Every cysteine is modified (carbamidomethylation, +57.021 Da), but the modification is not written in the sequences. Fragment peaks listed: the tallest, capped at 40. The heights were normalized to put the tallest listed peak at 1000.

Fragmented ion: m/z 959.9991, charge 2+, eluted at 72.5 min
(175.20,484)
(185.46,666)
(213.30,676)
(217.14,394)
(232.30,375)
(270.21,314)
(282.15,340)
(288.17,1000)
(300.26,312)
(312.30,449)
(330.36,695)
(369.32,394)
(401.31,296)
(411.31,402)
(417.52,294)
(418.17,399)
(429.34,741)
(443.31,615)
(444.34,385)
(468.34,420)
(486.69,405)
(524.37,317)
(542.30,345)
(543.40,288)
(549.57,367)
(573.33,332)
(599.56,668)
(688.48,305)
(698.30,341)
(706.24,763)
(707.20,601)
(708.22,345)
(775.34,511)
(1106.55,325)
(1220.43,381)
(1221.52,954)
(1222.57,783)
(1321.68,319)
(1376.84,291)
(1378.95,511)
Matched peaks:
* 175.20 = y1
* 213.30 = b2
* 270.21 = y2-H2O
* 282.15 = b3-H2O
* 288.17 = y2
* 300.26 = b3
* 401.31 = a4
* 411.31 = b4-H2O
* 417.52 = y3
* 429.34 = b4
* 524.37 = b5-H2O
* 542.30 = b5
* 599.56 = b6
* 698.30 = b7
* 706.24 = y6
* 1220.43 = y11
* 1376.84 = y13
Candidate peptides: {"VLSELGVDAQSLSAMEIR at M+1": "likely, 65%", "VLSELGVDAQ(deam)SLSAMEIR": "long shot, 20%"}
Either deamidation, or the instrument picked a heavier isotope.
Protein: Isoleucine--tRNA ligase, mitochondrial (Iars2, Q8BIJ6) | Location: 164-181 | Taxon: Mus musculus | Neutral mass: 1917.984 Da (M+1 peak)

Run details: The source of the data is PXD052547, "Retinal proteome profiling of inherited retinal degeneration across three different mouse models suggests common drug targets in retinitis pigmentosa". Sampled organism(s): Mus musculus. The study profiles the retinal proteome of three inherited retinal degeneration mouse models (rd10, RhoP23H/WT and Rpe65 knockout) against age- and sex-matched wild-type mice to find shared disease pathways and drug targets in retinitis pigmentosa. Cohorts were raised at two institutions and measured in three facilities with data-dependent or data-independent acquisition. The runs here are P23H heterozygous retinas from one data-dependent acquisition cohort. Proteolysis: trypsin. Setup: Orbitrap Fusion Lumos, HCD. Fragment tolerance: 0.5 m/z.